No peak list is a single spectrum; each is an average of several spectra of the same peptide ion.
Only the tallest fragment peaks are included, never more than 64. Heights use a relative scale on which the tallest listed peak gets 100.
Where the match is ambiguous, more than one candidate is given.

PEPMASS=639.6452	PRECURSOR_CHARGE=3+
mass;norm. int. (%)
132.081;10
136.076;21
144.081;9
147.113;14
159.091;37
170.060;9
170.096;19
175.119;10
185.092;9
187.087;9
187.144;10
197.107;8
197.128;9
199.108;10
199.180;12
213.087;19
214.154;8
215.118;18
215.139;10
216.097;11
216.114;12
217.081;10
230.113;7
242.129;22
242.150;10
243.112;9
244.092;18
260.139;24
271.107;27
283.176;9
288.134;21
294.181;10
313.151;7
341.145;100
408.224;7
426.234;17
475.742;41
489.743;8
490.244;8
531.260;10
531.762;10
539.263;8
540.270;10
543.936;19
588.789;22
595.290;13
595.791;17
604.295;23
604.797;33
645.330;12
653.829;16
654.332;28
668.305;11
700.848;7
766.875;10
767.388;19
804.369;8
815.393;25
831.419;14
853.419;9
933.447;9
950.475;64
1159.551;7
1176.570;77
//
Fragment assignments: 147.113 (y1), 294.181 (y2), 408.224 (y3), 539.263 (y4), 668.305 (y5), 853.419 (y7), 950.475 (y8), 475.742 (y8^2), 1176.570 (y10), 588.789 (y10^2), 645.330 (y11^2), 766.875 (y13^2), 815.393 (y14^2), 543.936 (y14^3), 288.134 (b2), 933.447 (y8-NH3), 531.260 (y9-H2O^2), 1159.551 (y10-NH3), 700.848 (y12-NH3^2), 260.139 (a2), 185.092 (PD-CO internal), 199.108 (TP internal), 213.087 (PD internal), 214.154 (QL-CO internal), 216.097 (DQ-CO internal), 242.150 (QL internal), 244.092 (DQ internal), 283.176 (PGK internal), 341.145 (PDQ internal), 159.091 (imm(W)), 531.762 (y9-H2O^2 13C)
Best candidate: WTPDQLPEPGKEMNFK
Probability: 99%
Mods: none; Molecular formula: C87H129N21O26S; Calculated mass: 1915.9138 Da; Intensity explained: 58%; Backbone bonds with an ion: 11 of 15; Protein: Glucans biosynthesis protein G (mdoG, P33136); Residues: 367-382; Residues whose order the peaks leave open: W1-T2, D4-Q5, P7-E8, G10-K11

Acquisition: Sample source (organism): Escherichia coli. Peptides were fragmented with HCD.